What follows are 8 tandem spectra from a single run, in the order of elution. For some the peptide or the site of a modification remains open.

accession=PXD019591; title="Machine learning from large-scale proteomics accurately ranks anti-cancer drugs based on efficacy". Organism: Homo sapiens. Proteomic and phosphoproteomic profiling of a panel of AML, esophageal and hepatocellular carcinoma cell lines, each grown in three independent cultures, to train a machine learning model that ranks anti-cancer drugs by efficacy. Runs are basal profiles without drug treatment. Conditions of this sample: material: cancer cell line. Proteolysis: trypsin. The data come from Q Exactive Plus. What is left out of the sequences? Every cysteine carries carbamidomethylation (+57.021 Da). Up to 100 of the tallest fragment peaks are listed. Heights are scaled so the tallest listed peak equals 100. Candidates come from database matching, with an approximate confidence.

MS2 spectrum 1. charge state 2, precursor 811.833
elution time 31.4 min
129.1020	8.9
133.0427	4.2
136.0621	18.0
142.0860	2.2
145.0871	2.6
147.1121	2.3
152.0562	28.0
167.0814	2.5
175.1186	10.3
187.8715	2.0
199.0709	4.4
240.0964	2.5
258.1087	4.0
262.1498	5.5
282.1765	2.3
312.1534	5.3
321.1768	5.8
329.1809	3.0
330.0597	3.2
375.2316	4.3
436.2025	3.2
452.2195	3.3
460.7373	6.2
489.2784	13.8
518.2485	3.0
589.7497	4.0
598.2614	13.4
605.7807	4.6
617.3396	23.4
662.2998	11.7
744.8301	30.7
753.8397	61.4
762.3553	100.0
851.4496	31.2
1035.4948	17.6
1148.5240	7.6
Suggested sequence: ESLCDS[+79.9663]PHQNLSR
ID confidence: 0.99
Alternative assignments: none found
Intensity explained: 31%; Bonds covered: 6 of 12; Neutral mass: 1621.651 Da; Residues the ladder does not order: E1-S6, P7-H8
Peaks accounted for: 133.0427 [immonium C(cam)] | 175.1186 [y1] | 199.0709 [b2-H2O] | 262.1498 [y2] | 312.1534 [b3-H2O] | 375.2316 [y3] | 460.7373 [y8-H3PO4^2] | 489.2784 [y4] | 518.2485 [y9-H3PO4^2] | 598.2614 [y10-H3PO4^2] | 617.3396 [y5] | 851.4496 [y7] | 1035.4948 [y9-H3PO4]

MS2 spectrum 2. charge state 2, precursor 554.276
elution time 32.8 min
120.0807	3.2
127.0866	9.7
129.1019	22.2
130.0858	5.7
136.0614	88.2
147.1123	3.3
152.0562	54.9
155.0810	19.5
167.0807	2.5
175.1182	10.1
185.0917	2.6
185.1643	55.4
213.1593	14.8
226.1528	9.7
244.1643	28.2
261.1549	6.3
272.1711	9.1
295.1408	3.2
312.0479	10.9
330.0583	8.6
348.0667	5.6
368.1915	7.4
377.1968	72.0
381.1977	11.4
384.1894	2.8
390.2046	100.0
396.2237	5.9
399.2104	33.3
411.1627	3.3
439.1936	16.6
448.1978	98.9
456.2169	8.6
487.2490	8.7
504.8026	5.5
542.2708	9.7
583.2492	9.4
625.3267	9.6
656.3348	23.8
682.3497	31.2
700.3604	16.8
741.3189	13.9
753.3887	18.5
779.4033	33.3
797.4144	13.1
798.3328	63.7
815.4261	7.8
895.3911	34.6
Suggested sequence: VLPGGTATS[+79.9663]PK
ID confidence: 0.98
Alternative assignments: none found
Intensity explained: 43%; Bonds covered: 7 of 10; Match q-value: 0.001; Neutral mass: 1106.537 Da; Residues the ladder does not order: V1-L2, G5-T6, A7-T8
Peaks accounted for: 129.1019 [y1-H2O] | 130.0858 [y1-NH3] | 147.1123 [y1] | 185.1643 [a2] | 213.1593 [b2] | 226.1528 [y2-H2O] | 244.1643 [y2] | 384.1894 [int(PGGTA)] | 399.2104 [y9-H3PO4^2] | 411.1627 [y3] | 439.1936 [y9-H2O^2] | 448.1978 [y9^2] | 583.2492 [y5] | 700.3604 [y8-H3PO4] | 741.3189 [y7] | 797.4144 [y9-H3PO4] | 798.3328 [y8] | 895.3911 [y9]

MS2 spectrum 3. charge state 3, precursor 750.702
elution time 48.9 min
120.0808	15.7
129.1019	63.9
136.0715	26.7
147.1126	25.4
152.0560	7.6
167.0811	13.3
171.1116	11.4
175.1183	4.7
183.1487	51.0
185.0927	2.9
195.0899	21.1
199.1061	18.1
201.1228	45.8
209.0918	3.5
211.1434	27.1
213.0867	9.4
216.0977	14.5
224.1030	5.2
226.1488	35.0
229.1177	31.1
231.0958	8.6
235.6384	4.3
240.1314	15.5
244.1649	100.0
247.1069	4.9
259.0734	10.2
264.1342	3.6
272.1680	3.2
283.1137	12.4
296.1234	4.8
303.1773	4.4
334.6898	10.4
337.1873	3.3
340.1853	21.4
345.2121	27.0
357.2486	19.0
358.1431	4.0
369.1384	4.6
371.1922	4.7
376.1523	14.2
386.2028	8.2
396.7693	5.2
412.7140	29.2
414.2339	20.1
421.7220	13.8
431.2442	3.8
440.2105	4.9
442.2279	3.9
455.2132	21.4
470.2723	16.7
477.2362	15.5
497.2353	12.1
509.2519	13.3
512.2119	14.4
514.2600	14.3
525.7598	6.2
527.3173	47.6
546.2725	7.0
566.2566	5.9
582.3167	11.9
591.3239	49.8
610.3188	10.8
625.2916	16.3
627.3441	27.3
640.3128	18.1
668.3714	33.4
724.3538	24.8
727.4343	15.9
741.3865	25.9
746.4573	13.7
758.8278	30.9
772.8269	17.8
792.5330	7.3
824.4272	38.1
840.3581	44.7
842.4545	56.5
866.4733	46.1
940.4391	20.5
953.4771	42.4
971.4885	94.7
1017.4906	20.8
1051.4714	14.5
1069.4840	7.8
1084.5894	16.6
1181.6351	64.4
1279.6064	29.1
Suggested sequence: KQEQINTEPLEDTVLS[+79.9663]PTK
ID confidence: 0.95
Alternative assignments: none found
Intensity explained: 60%; Bonds covered: 13 of 18; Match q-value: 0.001; Neutral mass: 2249.084 Da; Residues the ladder does not order: K1-E3, P9-L10, D12-T13, P17-T18
Peaks accounted for: 120.0808 [b2-H2O^2] | 129.1019 [y1-H2O] | 147.1126 [y1] | 171.1116 [int(PT-CO)] | 183.1487 [int(PL-CO)] | 185.0927 [b3-NH3^2] | 199.1061 [int(PT)] | 201.1228 [int(TV)] | 211.1434 [int(PL)] | 213.0867 [int(TE-H2O)] | 216.0977 [int(NT)] | 231.0958 [int(TE)] | 240.1314 [b2-NH3] | 340.1853 [int(EPL)] | 345.2121 [y3] | 371.1922 [b6^2] | 386.2028 [b3] | 412.7140 [b7-H2O^2] | 414.2339 [y4-H3PO4] | 421.7220 [b7^2] | 455.2132 [int(PLED)] | 477.2362 [b8-H2O^2] | 497.2353 [b4-NH3] | 512.2119 [y4] | 514.2600 [b4] | 525.7598 [b9-H2O^2] | 527.3173 [y5-H3PO4] | 591.3239 [y11-H3PO4^2] | 610.3188 [b5-NH3] | 625.2916 [y5] | 627.3441 [b5] | 640.3128 [y11^2] | 724.3538 [y6] | 727.4343 [y7-H3PO4] | 741.3865 [b6] | 824.4272 [b7-H2O] | 842.4545 [y8-H3PO4] | 940.4391 [y8] | 953.4771 [b8-H2O] | 971.4885 [b8] | 1051.4714 [y9-H2O] | 1069.4840 [y9] | 1084.5894 [y10-H3PO4] | 1279.6064 [y11]

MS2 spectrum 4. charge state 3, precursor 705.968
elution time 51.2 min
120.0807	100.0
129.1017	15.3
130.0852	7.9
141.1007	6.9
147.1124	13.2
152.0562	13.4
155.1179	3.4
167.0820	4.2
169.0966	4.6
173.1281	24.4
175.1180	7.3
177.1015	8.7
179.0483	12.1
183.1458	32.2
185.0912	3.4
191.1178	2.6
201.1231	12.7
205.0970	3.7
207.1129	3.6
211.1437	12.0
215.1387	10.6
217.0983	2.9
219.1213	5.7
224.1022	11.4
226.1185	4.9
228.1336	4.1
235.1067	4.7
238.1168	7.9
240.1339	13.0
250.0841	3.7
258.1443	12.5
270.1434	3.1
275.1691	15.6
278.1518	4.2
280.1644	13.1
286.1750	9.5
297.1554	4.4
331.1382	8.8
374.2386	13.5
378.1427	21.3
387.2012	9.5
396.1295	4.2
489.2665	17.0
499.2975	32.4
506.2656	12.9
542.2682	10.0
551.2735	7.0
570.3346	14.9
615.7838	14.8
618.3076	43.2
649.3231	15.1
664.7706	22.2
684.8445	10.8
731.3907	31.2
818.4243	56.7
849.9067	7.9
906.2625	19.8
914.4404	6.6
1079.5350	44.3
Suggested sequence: SSHS[+79.9663]DNESLGGFSIEDVQK
ID confidence: 0.35
Alternative assignments: S[+79.9663]SHSDNESLGGFSIEDVQK (prob. 0.25); SS[+79.9663]HSDNESLGGFSIEDVQK (prob. 0.25); SSHSDNES[+79.9663]LGGFSIEDVQK (prob. 0.05)
These differ only in where the modification sits.
Neutral mass: 2114.882 Da
Peaks accounted for (top candidate): 120.0807 [immonium F] | 129.1017 [y1-H2O] | 130.0852 [y1-NH3] | 147.1124 [y1] | 173.1281 [int(SL-CO)] | 177.1015 [int(GF-CO)] | 201.1231 [int(SL)] | 205.0970 [int(GF)] | 207.1129 [int(FS-CO)] | 217.0983 [int(FS-H2O)] | 228.1336 [int(VQ)] | 235.1067 [int(FS)] | 258.1443 [y2-NH3] | 275.1691 [y2] | 374.2386 [y3] | 489.2665 [y4] | 618.3076 [y5] | 731.3907 [y6] | 818.4243 [y7] | 906.2625 [b8-H2O] | 1079.5350 [y10]

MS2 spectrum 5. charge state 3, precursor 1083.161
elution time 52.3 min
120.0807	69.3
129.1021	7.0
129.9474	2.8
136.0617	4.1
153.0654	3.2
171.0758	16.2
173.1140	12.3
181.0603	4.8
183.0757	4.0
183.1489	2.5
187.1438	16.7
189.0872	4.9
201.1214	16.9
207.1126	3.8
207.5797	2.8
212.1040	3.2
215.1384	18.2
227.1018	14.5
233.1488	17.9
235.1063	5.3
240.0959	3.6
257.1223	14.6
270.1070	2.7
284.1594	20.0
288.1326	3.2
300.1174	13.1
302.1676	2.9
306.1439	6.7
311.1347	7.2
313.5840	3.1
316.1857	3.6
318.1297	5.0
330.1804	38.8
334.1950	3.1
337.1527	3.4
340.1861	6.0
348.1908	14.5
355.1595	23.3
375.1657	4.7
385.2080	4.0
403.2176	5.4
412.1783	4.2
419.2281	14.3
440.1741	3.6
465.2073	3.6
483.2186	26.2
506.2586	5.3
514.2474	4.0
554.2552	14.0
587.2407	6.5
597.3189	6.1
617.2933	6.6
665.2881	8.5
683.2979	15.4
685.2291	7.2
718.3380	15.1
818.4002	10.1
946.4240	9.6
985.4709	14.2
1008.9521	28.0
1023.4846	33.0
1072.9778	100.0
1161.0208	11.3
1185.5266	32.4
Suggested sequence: LSFASETPLEKEPHS[+79.9663]PADQPEQQAESTLT
ID confidence: 0.60
Alternative assignments: LSFASET[+79.9663]PLEKEPHSPADQPEQQAESTLT (prob. 0.25)
These differ only in where the modification sits.
Neutral mass: 3246.461 Da
Peaks accounted for (top candidate): 120.0807 [immonium F] | 171.0758 [int(ST-H2O)] | 189.0872 [int(ST)] | 201.1214 [b2] | 207.1126 [int(SF-CO)] | 215.1384 [y2-H2O] | 227.1018 [int(EP)] | 233.1488 [y2] | 235.1063 [int(SF)] | 257.1223 [int(QQ)] | 284.1594 [int(STL-H2O)] | 288.1326 [int(SFA-H2O)] | 300.1174 [int(SET-H2O)] | 302.1676 [int(STL)] | 306.1439 [int(SFA)] | 316.1857 [y3-H2O] | 318.1297 [int(SET)] | 330.1804 [b3-H2O] | 334.1950 [y3] | 340.1861 [int(PLE)] | 348.1908 [b3] | 355.1595 [int(QPE)] | 403.2176 [y4-H2O] | 412.1783 [int(PADQ)] | 419.2281 [b4] | 483.2186 [int(QPEQ)] | 506.2586 [b5] | 554.2552 [int(PEQQA)] | 597.3189 [int(PLEKE)] | 617.2933 [b6-H2O] | 683.2979 [int(PEQQAE)] | 685.2291 [int(PHS[+79.9663]PAD)] | 718.3380 [b7-H2O] | 818.4002 [b15-H3PO4^2] | 1008.9521 [b18^2] | 1072.9778 [b19^2]

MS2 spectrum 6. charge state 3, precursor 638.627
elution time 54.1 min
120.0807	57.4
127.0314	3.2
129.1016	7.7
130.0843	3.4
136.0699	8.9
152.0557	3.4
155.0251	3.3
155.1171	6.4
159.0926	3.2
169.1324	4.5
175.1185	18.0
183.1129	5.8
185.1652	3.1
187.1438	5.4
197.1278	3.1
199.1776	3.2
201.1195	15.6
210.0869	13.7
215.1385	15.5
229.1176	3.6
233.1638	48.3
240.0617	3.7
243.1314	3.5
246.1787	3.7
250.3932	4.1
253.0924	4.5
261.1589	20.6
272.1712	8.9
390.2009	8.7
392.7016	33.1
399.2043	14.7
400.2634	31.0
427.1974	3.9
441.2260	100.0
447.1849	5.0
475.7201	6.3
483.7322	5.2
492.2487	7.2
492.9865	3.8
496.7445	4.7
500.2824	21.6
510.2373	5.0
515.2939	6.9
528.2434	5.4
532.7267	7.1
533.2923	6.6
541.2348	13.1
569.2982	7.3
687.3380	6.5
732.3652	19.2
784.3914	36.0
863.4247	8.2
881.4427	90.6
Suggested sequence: FLEVS[+79.9663]FTEPPGDDKPR
ID confidence: 0.80
Alternative assignments: FLEVSFT[+79.9663]EPPGDDKPR (prob. 0.15)
These differ only in where the modification sits.
Neutral mass: 1912.859 Da
Peaks accounted for (top candidate): 120.0807 [immonium F] | 175.1185 [y1] | 215.1385 [int(LE-CO)] | 229.1176 [int(EV)] | 233.1638 [a2] | 243.1314 [int(LE)] | 261.1589 [b2] | 272.1712 [y2] | 390.2009 [b3] | 392.7016 [y7^2] | 400.2634 [y3] | 441.2260 [y8^2] | 496.7445 [y9-H2O^2] | 515.2939 [y4] | 687.3380 [y6] | 784.3914 [y7] | 881.4427 [y8]

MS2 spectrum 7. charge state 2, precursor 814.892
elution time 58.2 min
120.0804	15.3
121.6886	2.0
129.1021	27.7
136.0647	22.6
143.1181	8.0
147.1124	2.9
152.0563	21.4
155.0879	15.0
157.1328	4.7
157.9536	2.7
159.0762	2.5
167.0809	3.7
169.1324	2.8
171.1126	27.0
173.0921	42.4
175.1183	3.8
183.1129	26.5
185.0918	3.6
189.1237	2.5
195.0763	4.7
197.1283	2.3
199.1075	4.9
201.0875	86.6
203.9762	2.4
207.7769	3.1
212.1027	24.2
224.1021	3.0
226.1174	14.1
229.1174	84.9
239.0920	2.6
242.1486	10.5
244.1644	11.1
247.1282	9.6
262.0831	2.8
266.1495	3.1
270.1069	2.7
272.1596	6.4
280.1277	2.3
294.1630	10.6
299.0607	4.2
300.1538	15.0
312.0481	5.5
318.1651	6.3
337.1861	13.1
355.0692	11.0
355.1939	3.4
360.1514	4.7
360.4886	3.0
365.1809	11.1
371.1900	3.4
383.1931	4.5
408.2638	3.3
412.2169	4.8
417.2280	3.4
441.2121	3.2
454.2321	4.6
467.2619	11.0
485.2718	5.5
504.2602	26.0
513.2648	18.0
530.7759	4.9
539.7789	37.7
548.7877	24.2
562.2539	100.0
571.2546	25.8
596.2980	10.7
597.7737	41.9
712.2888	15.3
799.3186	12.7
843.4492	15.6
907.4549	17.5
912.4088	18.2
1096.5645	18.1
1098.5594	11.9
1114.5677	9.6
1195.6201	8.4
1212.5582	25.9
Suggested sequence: KSSS[+79.9663]LESLQTAVAEV
ID confidence: 0.55
Alternative assignments: KSS[+79.9663]SLESLQTAVAEV (prob. 0.30); KS[+79.9663]SSLESLQTAVAEV (prob. 0.15)
These differ only in where the modification sits.
Neutral mass: 1627.769 Da
Peaks accounted for (top candidate): 199.1075 [b2-NH3] | 229.1174 [y2-H2O] | 242.1486 [int(AVA)] | 247.1282 [y2] | 272.1596 [int(TAV)] | 300.1538 [y3-H2O] | 318.1651 [y3] | 371.1900 [int(AVAE)] | 417.2280 [y4] | 485.2718 [b5-H3PO4] | 562.2539 [b10-H2O^2] | 571.2546 [b10^2] | 597.7737 [b11-H2O^2] | 712.2888 [b6] | 799.3186 [b7] | 912.4088 [b8] | 1114.5677 [b11-H3PO4] | 1212.5582 [b11]

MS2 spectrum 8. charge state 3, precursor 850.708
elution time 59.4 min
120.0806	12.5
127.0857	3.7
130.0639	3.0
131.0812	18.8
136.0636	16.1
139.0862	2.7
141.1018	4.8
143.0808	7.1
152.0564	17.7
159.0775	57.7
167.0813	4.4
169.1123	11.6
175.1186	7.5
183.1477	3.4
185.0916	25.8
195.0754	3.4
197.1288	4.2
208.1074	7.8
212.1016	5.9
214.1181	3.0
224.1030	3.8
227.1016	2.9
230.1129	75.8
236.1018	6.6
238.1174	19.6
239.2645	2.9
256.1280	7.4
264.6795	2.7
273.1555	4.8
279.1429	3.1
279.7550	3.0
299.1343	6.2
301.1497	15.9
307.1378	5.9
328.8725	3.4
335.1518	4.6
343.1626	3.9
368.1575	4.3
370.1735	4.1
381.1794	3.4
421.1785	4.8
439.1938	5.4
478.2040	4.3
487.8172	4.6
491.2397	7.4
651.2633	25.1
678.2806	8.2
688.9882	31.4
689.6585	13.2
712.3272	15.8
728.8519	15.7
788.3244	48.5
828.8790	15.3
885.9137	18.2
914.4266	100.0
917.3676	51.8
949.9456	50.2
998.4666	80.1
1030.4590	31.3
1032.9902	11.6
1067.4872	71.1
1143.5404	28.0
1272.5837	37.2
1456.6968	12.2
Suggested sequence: SAAASS[+79.9663]PAGGGAEALELLEHCGVCR
ID confidence: 0.75
Alternative assignments: SAAAS[+79.9663]SPAGGGAEALELLEHCGVCR (prob. 0.25)
These differ only in where the modification sits.
Neutral mass: 2549.102 Da
Peaks accounted for (top candidate): 131.0812 [a2] | 143.0808 [int(AA)] | 159.0775 [b2] | 175.1186 [y1] | 212.1016 [b3-H2O] | 214.1181 [int(AAA)] | 230.1129 [b3] | 273.1555 [a4] | 301.1497 [b4] | 335.1518 [y2] | 370.1735 [b5-H2O] | 491.2397 [y4] | 651.2633 [y5] | 728.8519 [y12^2] | 788.3244 [y6] | 828.8790 [y14^2] | 885.9137 [y16^2] | 914.4266 [y17^2] | 917.3676 [y7] | 949.9456 [y18^2] | 998.4666 [y19^2] | 1030.4590 [y8] | 1032.9902 [y20-H3PO4^2] | 1067.4872 [b14-H3PO4] | 1143.5404 [y9] | 1272.5837 [y10] | 1456.6968 [y12]